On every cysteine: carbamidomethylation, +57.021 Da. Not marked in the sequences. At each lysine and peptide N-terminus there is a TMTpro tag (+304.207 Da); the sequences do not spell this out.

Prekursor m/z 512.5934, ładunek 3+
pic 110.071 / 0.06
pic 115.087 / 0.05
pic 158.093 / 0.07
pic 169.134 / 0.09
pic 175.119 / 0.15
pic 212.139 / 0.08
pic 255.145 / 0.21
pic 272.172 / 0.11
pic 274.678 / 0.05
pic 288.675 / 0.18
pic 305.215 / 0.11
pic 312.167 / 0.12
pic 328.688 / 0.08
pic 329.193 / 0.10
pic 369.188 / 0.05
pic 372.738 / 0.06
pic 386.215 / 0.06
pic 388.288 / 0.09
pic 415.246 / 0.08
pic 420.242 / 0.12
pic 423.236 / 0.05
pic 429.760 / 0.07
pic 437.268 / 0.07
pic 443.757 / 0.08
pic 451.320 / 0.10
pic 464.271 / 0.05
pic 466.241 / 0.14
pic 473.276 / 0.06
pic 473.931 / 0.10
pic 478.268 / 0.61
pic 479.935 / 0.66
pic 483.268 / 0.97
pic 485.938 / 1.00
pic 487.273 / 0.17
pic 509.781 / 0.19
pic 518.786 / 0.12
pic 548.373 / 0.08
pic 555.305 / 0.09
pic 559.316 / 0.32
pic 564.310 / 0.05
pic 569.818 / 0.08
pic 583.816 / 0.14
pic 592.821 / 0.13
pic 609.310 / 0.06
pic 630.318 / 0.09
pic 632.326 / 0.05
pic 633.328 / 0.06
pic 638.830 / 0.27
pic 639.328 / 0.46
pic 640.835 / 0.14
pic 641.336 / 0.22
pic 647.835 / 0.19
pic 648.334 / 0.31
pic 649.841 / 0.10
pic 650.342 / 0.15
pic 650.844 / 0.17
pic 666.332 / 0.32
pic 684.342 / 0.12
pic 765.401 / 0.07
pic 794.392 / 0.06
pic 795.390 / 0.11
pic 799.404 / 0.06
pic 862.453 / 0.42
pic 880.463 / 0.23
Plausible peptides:
1. DRPVGGS(+79.97)PGGPR, probability 0.99
Molecular formula: C55[13C]7H104N19[15N]2O22P
Monoisotopic mass: 1534.7578 Da
Error: +0.4 ppm
Intensity explained: 51%
Backbone bonds with an ion: 9 of 11
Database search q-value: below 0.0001
From protein: E3 ubiquitin-protein ligase ZNRF2 (ZNRF2, Q8NHG8)
Protein's organism: Homo sapiens
Peak identities:
158.093 y1-NH3
175.119 y1
255.145 y2-NH3
272.172 y2
288.675 b2(2+)
305.215 whole tag
312.167 y3-NH3
328.688 b3-NH3(2+)
329.193 y3
369.188 y4-NH3
386.215 y4
415.246 b5(2+)
420.242 b1
443.757 b6(2+)
466.241 y5-NH3
478.268 b7-H3PO4(2+)
479.935 prec-H3PO4(3+)
483.268 y5
509.781 y11-H3PO4(2+)
555.305 b9-H3PO4(2+)
559.316 b2-NH3
583.816 b10-H3PO4(2+)
609.310 y7-H3PO4
666.332 y8-H3PO4
765.401 y9-H3PO4
862.453 y10-H3PO4

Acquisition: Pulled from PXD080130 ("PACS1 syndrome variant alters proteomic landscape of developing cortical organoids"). Sample from Homo sapiens. Sample conditions: material: cortical organoids. The digesting enzyme was trypsin. The instrument in this experiment was Orbitrap Fusion Lumos; ions were fragmented by HCD.